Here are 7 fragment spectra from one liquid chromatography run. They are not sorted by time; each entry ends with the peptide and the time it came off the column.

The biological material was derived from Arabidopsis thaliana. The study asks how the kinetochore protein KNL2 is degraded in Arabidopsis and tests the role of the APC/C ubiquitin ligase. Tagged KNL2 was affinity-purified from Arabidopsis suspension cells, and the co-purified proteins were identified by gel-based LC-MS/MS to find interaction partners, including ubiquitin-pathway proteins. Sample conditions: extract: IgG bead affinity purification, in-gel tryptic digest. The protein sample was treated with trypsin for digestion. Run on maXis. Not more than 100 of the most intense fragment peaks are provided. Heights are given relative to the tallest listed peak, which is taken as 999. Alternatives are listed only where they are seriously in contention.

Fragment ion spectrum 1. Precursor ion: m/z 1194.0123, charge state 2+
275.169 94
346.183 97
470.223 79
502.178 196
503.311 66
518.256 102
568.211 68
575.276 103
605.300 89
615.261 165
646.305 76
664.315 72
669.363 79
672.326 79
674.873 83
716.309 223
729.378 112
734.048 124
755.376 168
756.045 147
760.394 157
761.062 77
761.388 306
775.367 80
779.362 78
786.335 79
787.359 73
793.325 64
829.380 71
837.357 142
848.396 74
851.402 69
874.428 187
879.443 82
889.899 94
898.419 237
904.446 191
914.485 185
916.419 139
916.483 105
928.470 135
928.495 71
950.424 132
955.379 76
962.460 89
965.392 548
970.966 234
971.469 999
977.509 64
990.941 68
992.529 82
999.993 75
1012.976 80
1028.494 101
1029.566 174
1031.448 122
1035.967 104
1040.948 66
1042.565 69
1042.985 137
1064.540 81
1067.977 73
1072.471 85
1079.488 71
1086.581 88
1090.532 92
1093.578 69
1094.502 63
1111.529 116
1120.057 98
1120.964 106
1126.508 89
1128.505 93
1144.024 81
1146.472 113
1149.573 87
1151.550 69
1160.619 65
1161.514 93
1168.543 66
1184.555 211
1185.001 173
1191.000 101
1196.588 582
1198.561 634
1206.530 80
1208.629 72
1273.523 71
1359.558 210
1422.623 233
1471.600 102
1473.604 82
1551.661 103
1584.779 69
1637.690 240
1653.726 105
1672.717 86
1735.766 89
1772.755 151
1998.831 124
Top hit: NEEELTSLDDYIENM(+15.99)GENQK
ID confidence: 0.99
Annotation: 965.39 [y8] | 898.42 [b8-H2O] | 1422.62 [b12] | 716.31 [b6] | 502.18 [b4] | 1185.00 [p-H2O 2+] | 615.26 [b5] | 1772.76 [y15] | 916.42 [b8] | 1998.83 [b17] | 1031.45 [b9] | 1146.47 [b10] | 1653.73 [y14-H2O] | 575.28 [y5] | 1551.66 [b13] | 518.26 [y4] | 1471.60 [y12] | 275.17 [y2] | 1072.47 [y18 2+]
tR = 51.2 min

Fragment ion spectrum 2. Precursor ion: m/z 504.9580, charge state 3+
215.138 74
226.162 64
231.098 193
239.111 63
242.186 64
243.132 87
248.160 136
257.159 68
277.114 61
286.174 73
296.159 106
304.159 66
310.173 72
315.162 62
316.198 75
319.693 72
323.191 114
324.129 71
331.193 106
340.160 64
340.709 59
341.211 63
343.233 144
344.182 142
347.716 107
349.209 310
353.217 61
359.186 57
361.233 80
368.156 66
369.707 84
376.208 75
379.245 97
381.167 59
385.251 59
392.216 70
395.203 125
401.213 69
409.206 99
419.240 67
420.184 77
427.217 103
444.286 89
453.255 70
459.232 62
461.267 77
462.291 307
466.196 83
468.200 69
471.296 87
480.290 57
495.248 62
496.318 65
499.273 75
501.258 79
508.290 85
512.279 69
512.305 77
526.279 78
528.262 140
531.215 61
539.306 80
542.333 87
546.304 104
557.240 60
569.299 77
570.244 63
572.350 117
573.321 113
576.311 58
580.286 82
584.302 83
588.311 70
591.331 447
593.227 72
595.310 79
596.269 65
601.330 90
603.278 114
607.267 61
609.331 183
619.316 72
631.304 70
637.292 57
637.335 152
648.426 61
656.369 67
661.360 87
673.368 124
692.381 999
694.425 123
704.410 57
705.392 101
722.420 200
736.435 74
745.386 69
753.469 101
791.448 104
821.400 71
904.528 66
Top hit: LKHTELVTELTTK
ID confidence: 0.99
Annotation: 692.38 [y6] | 591.33 [y5] | 349.21 [y3] | 462.29 [y4] | 722.42 [b6] | 609.33 [b5] | 344.18 [internal TEL] | 248.16 [y2] | 694.43 [a6] | 573.32 [y5-H2O] | 331.19 [y3-H2O] | 791.45 [y7] | 705.39 [b6-NH3] | 379.25 [b3] | 444.29 [y4-H2O] | 508.29 [y9-H2O 2+] | 361.23 [b3-H2O] | 453.26 [b8-NH3 2+] | 368.16 [internal HTE] | 904.53 [y8] | 242.19 [b2] | 704.41 [b6-H2O] | 480.29 [b4]
tR = 26.6 min

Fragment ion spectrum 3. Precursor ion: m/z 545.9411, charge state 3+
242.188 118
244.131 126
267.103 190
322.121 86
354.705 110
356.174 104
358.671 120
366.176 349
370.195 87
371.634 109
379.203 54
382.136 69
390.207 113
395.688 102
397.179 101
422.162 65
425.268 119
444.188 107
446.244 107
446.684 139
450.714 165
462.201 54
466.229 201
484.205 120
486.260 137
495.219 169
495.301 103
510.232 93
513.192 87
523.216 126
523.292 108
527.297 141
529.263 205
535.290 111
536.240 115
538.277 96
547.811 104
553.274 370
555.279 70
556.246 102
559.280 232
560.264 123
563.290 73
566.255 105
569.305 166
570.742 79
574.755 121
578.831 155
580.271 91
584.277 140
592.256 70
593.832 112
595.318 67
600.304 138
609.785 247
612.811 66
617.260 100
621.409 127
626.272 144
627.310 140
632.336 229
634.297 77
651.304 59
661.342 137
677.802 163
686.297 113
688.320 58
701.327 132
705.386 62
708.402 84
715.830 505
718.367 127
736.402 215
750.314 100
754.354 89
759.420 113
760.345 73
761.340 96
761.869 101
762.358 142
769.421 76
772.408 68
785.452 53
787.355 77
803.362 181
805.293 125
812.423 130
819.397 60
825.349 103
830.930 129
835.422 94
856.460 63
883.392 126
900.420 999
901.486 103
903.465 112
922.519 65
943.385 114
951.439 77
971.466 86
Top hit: IKLDHEPSYYSQR
ID confidence: 0.99
Annotation: 900.42 [y7] | 553.27 [y4] | 366.18 [internal LDH] | 736.40 [b6] | 803.36 [y6] | 495.22 [internal LDHE] | 450.71 [y7 2+] | 883.39 [y7-NH3] | 574.76 [y9-H2O 2+] | 358.67 [y5 2+] | 242.19 [b2] | 536.24 [y4-NH3] | 390.21 [y3] | 903.47 [b8-NH3] | 761.87 [y12 2+] | 708.40 [a6] | 382.14 [internal DHE]
tR = 23.9 min

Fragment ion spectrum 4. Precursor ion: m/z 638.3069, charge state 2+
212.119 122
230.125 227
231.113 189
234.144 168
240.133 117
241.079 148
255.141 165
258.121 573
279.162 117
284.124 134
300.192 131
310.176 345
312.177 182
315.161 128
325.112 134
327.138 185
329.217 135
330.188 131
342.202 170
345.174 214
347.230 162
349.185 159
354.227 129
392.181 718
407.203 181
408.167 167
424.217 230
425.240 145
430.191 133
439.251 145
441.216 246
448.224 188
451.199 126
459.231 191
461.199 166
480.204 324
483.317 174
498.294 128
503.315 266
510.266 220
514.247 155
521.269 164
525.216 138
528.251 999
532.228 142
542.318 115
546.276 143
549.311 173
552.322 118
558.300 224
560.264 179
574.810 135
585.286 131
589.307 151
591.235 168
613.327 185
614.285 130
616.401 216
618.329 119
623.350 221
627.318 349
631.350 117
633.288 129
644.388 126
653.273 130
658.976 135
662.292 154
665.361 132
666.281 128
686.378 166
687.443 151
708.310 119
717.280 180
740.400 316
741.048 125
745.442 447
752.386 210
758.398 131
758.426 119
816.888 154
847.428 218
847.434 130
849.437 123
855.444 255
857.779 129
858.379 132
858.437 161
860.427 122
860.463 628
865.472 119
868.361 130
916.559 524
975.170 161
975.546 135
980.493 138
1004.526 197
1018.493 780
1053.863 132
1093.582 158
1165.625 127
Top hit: AWYDIVSMYK
ID confidence: 0.99
Annotation: 528.25 [y4] | 1018.49 [y8] | 392.18 [internal YDI] | 258.12 [b2] | 627.32 [y5] | 310.18 [y2] | 740.40 [y6] | 441.22 [y3] | 230.13 [a2] | 300.19 [internal IVS]
tR = 59.7 min

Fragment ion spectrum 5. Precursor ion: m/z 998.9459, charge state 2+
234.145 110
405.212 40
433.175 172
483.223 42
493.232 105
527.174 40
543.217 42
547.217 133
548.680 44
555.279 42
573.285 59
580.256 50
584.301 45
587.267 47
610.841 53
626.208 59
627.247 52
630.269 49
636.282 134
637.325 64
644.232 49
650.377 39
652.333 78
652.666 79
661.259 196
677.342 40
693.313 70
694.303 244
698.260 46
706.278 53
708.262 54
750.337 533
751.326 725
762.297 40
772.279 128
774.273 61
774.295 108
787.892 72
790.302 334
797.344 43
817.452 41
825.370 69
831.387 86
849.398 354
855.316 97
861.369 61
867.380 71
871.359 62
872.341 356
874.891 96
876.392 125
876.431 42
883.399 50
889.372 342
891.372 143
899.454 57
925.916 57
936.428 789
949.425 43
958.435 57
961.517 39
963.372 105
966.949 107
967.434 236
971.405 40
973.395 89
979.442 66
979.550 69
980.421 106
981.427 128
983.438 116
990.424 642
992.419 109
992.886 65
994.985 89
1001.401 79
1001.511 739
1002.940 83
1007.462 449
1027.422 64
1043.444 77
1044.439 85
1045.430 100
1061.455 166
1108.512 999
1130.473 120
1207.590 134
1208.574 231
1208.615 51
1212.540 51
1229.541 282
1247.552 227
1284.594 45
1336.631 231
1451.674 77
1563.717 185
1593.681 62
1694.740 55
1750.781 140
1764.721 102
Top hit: M(+15.99)VGENNEVTASVGGGSSGNSK
ID confidence: 0.99
Annotation: 1108.51 [y13] | 936.43 [y11] | 990.42 [b9] | 750.34 [y9] | 1007.46 [y12] | 872.34 [b8-NH3] | 849.40 [y10] | 889.37 [b8] | 790.30 [b7] | 1229.54 [b12-H2O] | 1336.63 [y15] | 1247.55 [b12] | 661.26 [b6] | 433.18 [b4] | 1061.46 [b10] | 1750.78 [y19] | 1207.59 [y14] | 547.22 [b5] | 772.28 [b7-H2O] | 1130.47 [b11-H2O] | 234.15 [y2] | 966.95 [p-CH4SO 2+] | 973.40 [b9-NH3] | 831.39 [y10-H2O] | 1044.44 [b10-NH3] | 1043.44 [b10-H2O] | 867.38 [y19-NH3 2+] | 693.31 [y8] | 825.37 [b8-CH4SO] | 871.36 [b8-H2O] | 861.37 [a8] | 644.23 [b6-NH3] | 405.21 [y4]
tR = 25.6 min

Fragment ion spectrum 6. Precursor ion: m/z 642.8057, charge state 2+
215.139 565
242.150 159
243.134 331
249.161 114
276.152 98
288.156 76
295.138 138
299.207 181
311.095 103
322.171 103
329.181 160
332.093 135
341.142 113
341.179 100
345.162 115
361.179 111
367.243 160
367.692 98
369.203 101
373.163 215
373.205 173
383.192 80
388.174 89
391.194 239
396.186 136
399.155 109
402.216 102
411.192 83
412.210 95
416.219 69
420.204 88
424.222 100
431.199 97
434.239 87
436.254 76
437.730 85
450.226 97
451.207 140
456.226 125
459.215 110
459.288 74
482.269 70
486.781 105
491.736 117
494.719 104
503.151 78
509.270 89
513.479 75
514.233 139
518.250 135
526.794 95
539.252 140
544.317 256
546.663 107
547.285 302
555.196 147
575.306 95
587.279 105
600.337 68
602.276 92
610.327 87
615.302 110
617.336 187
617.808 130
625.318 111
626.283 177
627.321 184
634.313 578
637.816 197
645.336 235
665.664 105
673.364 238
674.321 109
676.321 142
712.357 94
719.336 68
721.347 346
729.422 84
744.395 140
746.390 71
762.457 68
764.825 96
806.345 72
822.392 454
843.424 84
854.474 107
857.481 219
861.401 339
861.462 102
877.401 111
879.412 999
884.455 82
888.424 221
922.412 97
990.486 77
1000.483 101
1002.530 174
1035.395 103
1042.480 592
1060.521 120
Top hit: ELYGTSSGVTDR
ID confidence: 0.99
Annotation: 879.41 [y9] | 1042.48 [y10] | 634.31 [y6] | 215.14 [a2] | 822.39 [y8] | 721.35 [y7] | 861.40 [y9-H2O] | 243.13 [b2] | 547.29 [y5] | 391.19 [y3] | 361.18 [y7 2+] | 431.20 [y9-H2O 2+]
tR = 25.6 min

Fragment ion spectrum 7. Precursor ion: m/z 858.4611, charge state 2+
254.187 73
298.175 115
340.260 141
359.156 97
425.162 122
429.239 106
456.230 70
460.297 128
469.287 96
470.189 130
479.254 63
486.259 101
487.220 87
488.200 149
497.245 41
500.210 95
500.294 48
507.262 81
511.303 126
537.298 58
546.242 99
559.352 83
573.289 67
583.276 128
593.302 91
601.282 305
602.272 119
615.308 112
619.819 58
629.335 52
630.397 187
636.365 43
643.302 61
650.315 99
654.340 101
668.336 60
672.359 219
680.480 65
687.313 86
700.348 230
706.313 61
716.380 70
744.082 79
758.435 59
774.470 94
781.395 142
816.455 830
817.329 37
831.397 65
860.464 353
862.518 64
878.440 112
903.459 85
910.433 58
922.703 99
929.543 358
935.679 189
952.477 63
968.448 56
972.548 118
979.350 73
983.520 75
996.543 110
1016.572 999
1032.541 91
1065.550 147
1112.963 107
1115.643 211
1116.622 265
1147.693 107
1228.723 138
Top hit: DGVSELVSIGEAVTALR
ID confidence: 0.99
Annotation: 1016.57 [y10] | 816.46 [y8] | 929.54 [y9] | 601.28 [b6] | 700.35 [b7] | 672.36 [a7] | 1115.64 [y11] | 630.40 [y6] | 488.20 [b5] | 1228.72 [y12] | 470.19 [b5-H2O] | 583.28 [b6-H2O] | 359.16 [b4] | 559.35 [y5] | 573.29 [a6]
tR = 76.0 min